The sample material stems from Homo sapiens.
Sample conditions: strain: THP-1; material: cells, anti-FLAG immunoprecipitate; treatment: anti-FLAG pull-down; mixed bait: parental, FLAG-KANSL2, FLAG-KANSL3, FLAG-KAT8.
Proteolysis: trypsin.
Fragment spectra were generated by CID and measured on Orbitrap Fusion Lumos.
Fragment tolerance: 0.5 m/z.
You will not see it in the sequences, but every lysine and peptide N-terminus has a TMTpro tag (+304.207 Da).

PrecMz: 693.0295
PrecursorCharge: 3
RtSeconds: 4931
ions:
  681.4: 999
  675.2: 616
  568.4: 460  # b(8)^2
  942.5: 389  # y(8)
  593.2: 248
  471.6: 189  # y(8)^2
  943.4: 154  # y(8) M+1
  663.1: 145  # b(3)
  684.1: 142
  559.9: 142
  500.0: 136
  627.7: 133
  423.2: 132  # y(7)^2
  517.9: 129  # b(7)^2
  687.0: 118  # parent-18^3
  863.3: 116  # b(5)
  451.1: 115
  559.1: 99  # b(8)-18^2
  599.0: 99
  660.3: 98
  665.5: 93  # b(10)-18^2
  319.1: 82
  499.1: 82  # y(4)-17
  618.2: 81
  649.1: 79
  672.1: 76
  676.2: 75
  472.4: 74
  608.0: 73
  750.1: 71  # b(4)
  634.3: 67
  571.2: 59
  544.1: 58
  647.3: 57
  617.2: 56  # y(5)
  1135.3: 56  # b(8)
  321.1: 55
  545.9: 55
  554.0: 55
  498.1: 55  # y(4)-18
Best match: DENSINGTPDITVEIR
Estimated confidence: 90%
Lower-ranked matches: none
Modifications: only the fixed ones | Chemical formula: C81[13C]7H146N22[15N]2O33 | Calculated mass: 2076.0660 Da | Bond coverage: 7 of 15 | Protein: Glycogen debranching enzyme (AGL, P35573) | Neutral mass: 2076.067 Da | Order not shown by the fragments: D1-N3, N6-G7, D10-I11, T12-R16